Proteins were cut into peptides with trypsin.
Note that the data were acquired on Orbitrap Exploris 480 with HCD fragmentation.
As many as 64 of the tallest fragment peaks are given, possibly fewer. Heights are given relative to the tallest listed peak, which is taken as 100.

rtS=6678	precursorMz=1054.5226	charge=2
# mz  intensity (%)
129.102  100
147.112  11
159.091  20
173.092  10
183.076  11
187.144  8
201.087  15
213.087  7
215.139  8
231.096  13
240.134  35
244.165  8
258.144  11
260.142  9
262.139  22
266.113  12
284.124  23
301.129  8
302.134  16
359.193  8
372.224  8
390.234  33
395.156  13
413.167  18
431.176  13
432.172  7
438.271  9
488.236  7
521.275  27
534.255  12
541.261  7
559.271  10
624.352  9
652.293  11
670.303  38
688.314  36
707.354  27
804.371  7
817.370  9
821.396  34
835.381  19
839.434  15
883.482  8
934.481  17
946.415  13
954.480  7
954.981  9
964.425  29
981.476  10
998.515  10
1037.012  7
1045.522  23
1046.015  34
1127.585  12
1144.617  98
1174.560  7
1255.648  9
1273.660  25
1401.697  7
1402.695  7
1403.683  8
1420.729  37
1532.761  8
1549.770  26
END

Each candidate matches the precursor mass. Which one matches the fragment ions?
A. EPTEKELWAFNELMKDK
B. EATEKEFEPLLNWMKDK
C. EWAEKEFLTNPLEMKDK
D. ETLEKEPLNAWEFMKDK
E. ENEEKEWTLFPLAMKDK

Answer: B
The b and y ion matches total 5 for A, 23 for B, 5 for C, 6 for D and 5 for E.

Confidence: confident
Matched peaks: 129.102: y(1)-H2O+ | 147.112: y(1)+ | 159.091: imm. W | 173.092: a(2)+ | 183.076: b(2)-H2O+ | 201.087: b(2)+ | 213.087: internal-TE-H2O | 231.096: internal-TE | 240.134: internal-EK-H2O | 258.144: internal-EK | 260.142: internal-MK | 262.139: y(2)+ | 284.124: b(3)-H2O+ | 301.129: internal-NW | 302.134: b(3)+ | 359.193: internal-TEK | 372.224: y(3)-H2O+ | 390.234: y(3)+ | 413.167: b(4)-H2O+ | 431.176: b(4)+ | 432.172: internal-NWM | 438.271: internal-PLLN | 488.236: internal-TEKE | 521.275: y(4)+ | 534.255: internal-EKEF | 541.261: b(5)-H2O+ | 559.271: b(5)+ | 624.352: internal-PLLNW | 670.303: b(6)-H2O+ | 688.314: b(6)+ | 707.354: y(5)+ | 804.371: y(6)-NH3+ | 817.370: b(7)-H2O+ | 821.396: y(6)+ | 835.381: b(7)+ | 839.434: y(13)++ | 934.481: y(7)+ | 946.415: b(8)-H2O+ | 954.480: y(15)++ | 954.981: y(15)++ isotope | 964.425: b(8)+ | 981.476: b(16)++ | 1045.522: p-H2O++ | 1046.015: p-NH3++ | 1127.585: y(9)-NH3+ | 1144.617: y(9)+ | 1174.560: b(10)+ | 1255.648: y(10)-H2O+ | 1273.660: y(10)+ | 1401.697: b(12)+ | 1402.695: b(12)+ isotope | 1420.729: y(11)+ | 1549.770: y(12)+